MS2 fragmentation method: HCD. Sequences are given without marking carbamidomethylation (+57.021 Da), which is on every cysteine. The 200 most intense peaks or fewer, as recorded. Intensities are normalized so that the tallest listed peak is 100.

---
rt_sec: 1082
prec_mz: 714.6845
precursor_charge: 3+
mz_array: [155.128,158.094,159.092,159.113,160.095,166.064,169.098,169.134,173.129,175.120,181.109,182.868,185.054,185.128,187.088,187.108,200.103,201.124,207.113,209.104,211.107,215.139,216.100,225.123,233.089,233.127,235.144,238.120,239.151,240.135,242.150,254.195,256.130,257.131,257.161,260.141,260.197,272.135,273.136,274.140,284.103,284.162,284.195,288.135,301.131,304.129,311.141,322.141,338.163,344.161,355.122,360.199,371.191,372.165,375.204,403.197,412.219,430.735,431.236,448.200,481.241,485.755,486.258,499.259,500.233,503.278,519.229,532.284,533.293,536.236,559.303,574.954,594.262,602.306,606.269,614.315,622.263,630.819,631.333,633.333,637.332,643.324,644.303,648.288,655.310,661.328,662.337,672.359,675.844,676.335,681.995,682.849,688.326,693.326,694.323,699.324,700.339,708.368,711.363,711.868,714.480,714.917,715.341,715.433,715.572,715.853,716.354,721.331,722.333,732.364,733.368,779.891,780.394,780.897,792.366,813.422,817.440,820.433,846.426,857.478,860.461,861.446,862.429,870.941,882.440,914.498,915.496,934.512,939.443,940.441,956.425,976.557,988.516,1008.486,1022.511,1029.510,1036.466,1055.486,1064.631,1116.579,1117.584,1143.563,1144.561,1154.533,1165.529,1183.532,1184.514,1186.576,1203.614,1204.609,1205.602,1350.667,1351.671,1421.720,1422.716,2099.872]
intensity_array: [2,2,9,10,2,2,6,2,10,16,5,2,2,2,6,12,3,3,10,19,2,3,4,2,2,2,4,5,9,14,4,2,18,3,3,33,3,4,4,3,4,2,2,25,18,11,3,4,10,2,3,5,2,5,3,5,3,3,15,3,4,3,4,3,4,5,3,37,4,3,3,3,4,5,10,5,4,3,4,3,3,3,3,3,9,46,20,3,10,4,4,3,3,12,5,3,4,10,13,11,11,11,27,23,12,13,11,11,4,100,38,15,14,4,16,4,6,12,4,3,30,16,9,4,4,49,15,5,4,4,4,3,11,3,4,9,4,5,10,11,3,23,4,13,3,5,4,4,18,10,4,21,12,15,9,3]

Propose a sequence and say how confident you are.
VSSFYHAFSGAQKAETAANR
Chance of being right: 0.99
Lower-ranked matches: nothing close

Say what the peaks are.
mz,ion
158.094,y1-NH3
159.113,a2
169.098,b2-H2O
175.120,y1
181.109,int HA-CO
187.108,b2
200.103,int AQ
209.104,int HA
216.100,int SGA
256.130,b3-H2O
257.131,b3-H2O 13C
257.161,int QK
272.135,y2-NH3
273.136,int YH-CO
301.131,int YH
304.129,int SSF-H2O
311.141,int FY
322.141,int SSF
360.199,y3
372.165,int YHA
403.197,b4-H2O
430.735,y8 2+
431.236,y4
448.200,int FYH
485.755,y9-H2O 2+
532.284,y5
602.306,y12 2+
643.324,y6-H2O
644.303,y6-NH3
661.328,y6
662.337,y6 13C
675.844,y13 2+
711.363,y14 2+
711.868,y14 2+ 13C
721.331,b6
722.333,b6 13C
732.364,y7
733.368,y7 13C
779.891,y15 2+
780.394,y15 2+ 13C
780.897,y15 2+ 13C2
792.366,b7
860.461,y8
939.443,b8
940.441,b8 13C
988.516,y9
1116.579,y11
1117.584,y11 13C
1154.533,b11
1186.576,y12-NH3
1203.614,y12
1204.609,y12 13C
1350.667,y13
1351.671,y13 13C
1421.720,y14
1422.716,y14 13C

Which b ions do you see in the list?
b2, b6, b7, b8 and b11.